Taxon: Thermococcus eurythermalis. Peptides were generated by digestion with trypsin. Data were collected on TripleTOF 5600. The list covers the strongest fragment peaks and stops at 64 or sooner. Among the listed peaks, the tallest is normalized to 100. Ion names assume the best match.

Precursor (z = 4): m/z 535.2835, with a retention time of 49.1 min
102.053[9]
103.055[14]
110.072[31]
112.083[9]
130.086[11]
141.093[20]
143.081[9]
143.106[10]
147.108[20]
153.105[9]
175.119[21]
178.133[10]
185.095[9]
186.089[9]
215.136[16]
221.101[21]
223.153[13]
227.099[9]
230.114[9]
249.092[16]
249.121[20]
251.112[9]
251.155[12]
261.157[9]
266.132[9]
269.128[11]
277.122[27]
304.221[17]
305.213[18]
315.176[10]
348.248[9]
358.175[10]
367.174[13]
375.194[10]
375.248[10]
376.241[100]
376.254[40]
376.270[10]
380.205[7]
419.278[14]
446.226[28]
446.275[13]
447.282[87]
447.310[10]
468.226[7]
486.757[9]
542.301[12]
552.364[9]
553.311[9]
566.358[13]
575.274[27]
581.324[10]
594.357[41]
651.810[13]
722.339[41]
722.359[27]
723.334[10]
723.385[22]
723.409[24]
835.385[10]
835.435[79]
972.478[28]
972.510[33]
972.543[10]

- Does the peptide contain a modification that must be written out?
  Yes; an iTRAQ 8-plex tag on the N-terminus.

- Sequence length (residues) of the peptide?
  16 residues in total.

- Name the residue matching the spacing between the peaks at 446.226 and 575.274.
  The spacing of 129.048 matches glutamate (E), whose residue mass is 129.043.

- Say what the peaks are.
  {"y1 +R": 175.119, "y3 +AE": 375.194, "y4 +A": 446.226, "y5 +E": 575.274, "y6 +F": 722.339, "y7 +L": 835.435, "y8 +H": 972.478, "y8(2+)": 486.757, "y11(2+) +TTQ": 651.810, "b1 +(itraq8)-A": 376.254, "b2 +A": 447.282, "b3 +F": 594.357, "b4 +E": 723.409, "y3-17": 358.175, "a1": 348.248, "a2": 419.278, "a3": 566.358, "int. AA": 143.081, "int. IT": 215.136, "int. TQ": 230.114, "int. LF": 261.157, "int. TQH": 367.174, "imm E": 102.053, "imm H": 110.072, "imm R-17": 112.083, "cleaved tag": 305.213, "y6 isotope": 723.334}

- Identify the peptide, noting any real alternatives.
  (itraq8)-AAFEITTQHLFEAAER [99%]

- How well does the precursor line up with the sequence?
  Expected m/z 535.2850; deviation -2.9 ppm.

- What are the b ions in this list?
  b1, b2, b3 and b4.